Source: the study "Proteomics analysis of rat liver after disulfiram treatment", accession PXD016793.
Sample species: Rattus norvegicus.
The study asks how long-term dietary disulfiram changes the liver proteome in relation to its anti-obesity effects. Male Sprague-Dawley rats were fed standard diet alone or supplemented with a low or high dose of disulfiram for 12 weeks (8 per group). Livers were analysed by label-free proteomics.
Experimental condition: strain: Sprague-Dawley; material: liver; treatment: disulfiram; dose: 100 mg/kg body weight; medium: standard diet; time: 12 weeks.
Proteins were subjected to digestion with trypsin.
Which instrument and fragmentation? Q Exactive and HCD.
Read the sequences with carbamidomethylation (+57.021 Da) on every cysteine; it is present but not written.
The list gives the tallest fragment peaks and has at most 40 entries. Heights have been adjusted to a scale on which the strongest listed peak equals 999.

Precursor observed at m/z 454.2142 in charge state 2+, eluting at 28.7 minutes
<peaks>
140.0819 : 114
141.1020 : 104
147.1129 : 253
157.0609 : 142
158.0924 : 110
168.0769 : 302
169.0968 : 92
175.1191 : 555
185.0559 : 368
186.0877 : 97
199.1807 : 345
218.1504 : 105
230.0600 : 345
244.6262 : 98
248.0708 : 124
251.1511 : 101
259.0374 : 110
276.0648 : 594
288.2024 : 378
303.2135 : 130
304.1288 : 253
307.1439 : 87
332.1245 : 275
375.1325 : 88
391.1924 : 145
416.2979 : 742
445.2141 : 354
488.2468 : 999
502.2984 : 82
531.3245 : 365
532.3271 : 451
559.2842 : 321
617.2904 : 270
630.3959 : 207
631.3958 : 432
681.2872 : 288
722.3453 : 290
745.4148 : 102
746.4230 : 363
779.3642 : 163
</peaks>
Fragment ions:
175.1191 → y1 +R
391.1924 → y3 +SE
488.2468 → y4 +P
244.6262 → y4 2+
559.2842 → y5 +A
722.3453 → y6 +Y
779.3642 → y7 +G
186.0877 → b2 +QG
168.0769 → b2-H2O
332.1245 → b3-NH3
158.0924 → a2
445.2141 → p-H2O 2+
Rank 1: QGYAPSER (confidence 90%)
Precursor error: -6.3 ppm | Matched intensity: 35% | Cleavages seen: 6 of 7 | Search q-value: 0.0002 | Measured neutral mass: 906.414 Da | Order not fixed by the main ion series: S6-E7
Probably mixed in: CDVDIRK, 2+, precursor 453.23. Ions: y1 147.1129, b2 276.0648, y2 303.2135, b3 375.1325, y3 416.2979, y4 531.3245, y5 630.3959, y6 745.4148